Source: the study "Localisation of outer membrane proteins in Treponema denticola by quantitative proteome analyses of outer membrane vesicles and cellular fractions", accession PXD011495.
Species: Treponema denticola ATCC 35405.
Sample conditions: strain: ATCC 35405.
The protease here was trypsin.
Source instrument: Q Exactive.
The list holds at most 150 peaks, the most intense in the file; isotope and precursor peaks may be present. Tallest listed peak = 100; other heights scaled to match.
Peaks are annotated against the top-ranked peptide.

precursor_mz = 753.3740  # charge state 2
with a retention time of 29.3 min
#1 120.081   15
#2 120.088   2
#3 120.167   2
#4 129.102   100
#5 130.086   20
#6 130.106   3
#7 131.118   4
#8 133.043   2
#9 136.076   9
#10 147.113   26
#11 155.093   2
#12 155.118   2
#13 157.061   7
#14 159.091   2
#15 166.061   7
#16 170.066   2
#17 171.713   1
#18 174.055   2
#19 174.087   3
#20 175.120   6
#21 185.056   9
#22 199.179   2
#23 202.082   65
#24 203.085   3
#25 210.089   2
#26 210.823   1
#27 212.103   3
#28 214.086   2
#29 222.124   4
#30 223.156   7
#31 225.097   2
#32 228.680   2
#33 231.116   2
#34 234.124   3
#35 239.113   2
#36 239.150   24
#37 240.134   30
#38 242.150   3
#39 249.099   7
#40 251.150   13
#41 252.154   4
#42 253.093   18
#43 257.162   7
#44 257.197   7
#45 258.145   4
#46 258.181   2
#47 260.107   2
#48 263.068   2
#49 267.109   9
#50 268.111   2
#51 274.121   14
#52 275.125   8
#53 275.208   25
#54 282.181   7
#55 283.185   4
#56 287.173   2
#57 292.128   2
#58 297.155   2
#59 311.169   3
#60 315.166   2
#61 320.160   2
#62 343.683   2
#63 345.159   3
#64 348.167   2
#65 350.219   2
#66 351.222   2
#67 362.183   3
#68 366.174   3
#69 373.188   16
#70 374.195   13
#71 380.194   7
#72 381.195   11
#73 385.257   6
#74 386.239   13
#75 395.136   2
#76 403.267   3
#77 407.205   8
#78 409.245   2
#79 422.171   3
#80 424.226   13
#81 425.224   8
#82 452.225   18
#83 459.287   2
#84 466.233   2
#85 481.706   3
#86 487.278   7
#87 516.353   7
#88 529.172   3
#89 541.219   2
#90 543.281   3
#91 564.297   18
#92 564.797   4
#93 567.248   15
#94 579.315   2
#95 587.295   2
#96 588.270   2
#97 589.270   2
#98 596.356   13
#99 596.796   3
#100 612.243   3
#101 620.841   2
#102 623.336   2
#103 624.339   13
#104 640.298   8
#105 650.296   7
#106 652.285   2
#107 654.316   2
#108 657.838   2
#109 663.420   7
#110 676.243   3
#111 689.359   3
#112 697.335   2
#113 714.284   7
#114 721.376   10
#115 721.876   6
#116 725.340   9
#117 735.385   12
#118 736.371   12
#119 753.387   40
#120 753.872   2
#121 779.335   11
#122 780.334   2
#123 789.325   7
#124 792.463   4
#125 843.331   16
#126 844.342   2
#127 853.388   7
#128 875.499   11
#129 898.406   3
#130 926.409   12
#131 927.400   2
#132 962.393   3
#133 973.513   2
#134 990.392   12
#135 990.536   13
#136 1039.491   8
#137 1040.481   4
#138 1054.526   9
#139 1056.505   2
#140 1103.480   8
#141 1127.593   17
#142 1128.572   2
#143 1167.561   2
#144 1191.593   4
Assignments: 147.113 y(1), 275.208 y(2), 403.267 y(3), 516.353 y(4), 663.420 y(5), 792.463 y(6), 1054.526 y(8), 1191.593 y(9), 202.082 b(2), 315.166 b(3), 452.225 b(4), 567.248 b(5), 714.284 b(6), 843.331 b(7), 422.171 b(7)^2, 990.392 b(8), 1103.480 b(9), 129.102 y(1)-18, 130.086 y(1)-17, 257.197 y(2)-18, 258.181 y(2)-17, 385.257 y(3)-18, 386.239 y(3)-17, 875.499 y(7)-64, 1127.593 y(9)-64, 587.295 y(9)-18^2, 185.056 b(2)-17, 297.155 b(3)-18, 779.335 b(7)-64, 1039.491 b(9)-64, 174.087 a(2), 287.173 a(3), 721.376 prec-64^2, 529.172 HDM[Oxidation]E internal, 120.081 imm F, 130.106 y(1)-18+i, 203.085 b(2)+i, 721.876 prec-64^2+i, 780.334 b(7)-64+i, 844.342 b(7)+i
Candidate sequences:
1) SNIHDM[Oxidation]EFLQKK: confident
Chemical formula: C65H104N18O21S; Calculated mass: 1504.7344 Da; Error: -0.6 ppm; Share of listed intensity explained: 46%; Source protein: 8-amino-7-oxononanoate synthase (TDE_2194, Q73KM3); Taxon: Treponema denticola; Precursor neutral mass: 1504.733 Da; Order taken from the database: S1-N2